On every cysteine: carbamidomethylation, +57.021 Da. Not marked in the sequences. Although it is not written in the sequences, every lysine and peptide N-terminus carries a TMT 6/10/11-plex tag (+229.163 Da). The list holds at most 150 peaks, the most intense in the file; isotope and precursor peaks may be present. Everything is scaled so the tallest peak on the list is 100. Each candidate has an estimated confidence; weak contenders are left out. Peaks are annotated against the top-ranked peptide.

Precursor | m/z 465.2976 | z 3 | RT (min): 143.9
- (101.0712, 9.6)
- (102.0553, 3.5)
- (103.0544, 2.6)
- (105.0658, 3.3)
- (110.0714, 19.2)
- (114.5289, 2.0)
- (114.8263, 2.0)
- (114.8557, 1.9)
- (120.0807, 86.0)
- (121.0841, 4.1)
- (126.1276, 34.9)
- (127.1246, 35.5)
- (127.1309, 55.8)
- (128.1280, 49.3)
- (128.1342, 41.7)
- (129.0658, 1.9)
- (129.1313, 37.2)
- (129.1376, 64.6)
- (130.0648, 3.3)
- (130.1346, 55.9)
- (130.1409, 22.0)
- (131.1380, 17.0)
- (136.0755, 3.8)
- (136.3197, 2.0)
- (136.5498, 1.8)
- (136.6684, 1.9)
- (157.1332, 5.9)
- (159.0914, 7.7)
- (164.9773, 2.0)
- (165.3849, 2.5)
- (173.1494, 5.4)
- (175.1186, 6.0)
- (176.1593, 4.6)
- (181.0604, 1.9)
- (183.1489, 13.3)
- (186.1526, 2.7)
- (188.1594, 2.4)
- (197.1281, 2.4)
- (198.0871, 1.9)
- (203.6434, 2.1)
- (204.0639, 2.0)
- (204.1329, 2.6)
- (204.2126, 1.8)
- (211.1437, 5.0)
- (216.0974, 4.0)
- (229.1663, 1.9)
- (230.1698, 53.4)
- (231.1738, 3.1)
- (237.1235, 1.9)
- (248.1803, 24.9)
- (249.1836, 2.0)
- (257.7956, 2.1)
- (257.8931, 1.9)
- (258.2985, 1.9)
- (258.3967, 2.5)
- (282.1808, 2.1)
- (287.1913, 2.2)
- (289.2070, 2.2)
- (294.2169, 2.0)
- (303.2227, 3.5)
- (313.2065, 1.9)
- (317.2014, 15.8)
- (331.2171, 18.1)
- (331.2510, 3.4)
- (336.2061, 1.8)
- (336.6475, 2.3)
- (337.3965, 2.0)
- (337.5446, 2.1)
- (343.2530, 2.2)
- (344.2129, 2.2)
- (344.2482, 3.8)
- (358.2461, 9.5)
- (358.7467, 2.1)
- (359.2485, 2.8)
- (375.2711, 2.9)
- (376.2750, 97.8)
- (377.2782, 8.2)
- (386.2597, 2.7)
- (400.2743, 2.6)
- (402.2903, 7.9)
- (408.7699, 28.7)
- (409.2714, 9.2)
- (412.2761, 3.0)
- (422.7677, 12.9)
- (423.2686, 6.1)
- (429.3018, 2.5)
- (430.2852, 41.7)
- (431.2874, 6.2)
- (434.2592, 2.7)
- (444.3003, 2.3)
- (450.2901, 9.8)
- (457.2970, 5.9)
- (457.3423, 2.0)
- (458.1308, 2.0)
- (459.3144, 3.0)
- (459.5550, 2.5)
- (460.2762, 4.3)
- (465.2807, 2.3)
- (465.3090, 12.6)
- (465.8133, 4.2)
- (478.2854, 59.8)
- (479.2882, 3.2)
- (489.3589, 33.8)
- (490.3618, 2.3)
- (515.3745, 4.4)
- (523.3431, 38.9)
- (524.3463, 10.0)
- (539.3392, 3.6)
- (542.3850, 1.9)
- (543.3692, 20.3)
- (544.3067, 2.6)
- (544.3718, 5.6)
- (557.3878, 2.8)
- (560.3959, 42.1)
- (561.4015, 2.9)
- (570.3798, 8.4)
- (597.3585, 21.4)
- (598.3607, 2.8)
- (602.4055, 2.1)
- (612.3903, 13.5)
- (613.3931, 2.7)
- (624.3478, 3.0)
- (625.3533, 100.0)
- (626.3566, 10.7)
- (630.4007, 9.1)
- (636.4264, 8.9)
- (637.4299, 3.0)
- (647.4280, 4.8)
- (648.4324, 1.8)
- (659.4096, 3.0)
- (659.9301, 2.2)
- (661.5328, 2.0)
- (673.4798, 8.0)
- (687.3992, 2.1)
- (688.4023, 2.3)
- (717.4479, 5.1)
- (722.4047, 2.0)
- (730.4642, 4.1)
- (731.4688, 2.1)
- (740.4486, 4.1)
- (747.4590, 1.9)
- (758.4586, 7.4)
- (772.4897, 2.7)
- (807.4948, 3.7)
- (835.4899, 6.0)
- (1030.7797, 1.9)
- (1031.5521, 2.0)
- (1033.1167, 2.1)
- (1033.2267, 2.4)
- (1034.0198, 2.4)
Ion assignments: 101.0712 -> Q immonium; 120.0807 -> F immonium; 121.0841 -> F immonium iso1; 126.1276 -> reporter; 127.1246 -> reporter; 127.1309 -> reporter; 128.1280 -> reporter; 128.1342 -> reporter; 129.1313 -> reporter; 129.1376 -> reporter; 130.1346 -> reporter; 130.1409 -> reporter; 131.1380 -> reporter; 230.1698 -> tag ion; 231.1738 -> tag ion iso1; 289.2070 -> a1; 317.2014 -> b1; 376.2750 -> y1; 377.2782 -> y1 iso1; 402.2903 -> a2; 412.2761 -> b2-H2O; 430.2852 -> b2; 431.2874 -> b2 iso1; 515.3745 -> a3; 523.3431 -> y2; 524.3463 -> y2 iso1; 543.3692 -> b3; 544.3718 -> b3 iso1; 602.4055 -> a4; 612.3903 -> b4-H2O; 613.3931 -> b4-H2O iso1; 630.4007 -> b4; 636.4264 -> y3; 637.4299 -> y3 iso1; 730.4642 -> a5; 731.4688 -> a5 iso1; 740.4486 -> b5-H2O; 747.4590 -> y4-NH3; 758.4586 -> b5
Candidate: SLLSQLFK, near certain, 99%
Modified residues: only the fixed ones
Calculated monoisotopic mass: 1392.8746 Da
Mass error: -2.6 ppm
Cleavages seen: 7 of 7
From protein: Serine/threonine-protein kinase Nek1 (Nek1, P51954)
Location: 233-240
Observed mass: 1392.871 Da
Order taken from the database: none

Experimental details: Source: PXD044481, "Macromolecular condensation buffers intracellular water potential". The sample was obtained from Mus musculus. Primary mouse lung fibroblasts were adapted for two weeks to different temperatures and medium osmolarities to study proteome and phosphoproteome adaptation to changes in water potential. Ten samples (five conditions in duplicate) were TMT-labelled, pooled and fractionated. Sample conditions: material: primary lung fibroblasts; tmt channels: control, hypoosmotic, hyperosmotic, low temperature, high temperature (duplicates) mixed in one run. Digested with trypsin. Fragment spectra were generated by HCD and measured on Q Exactive.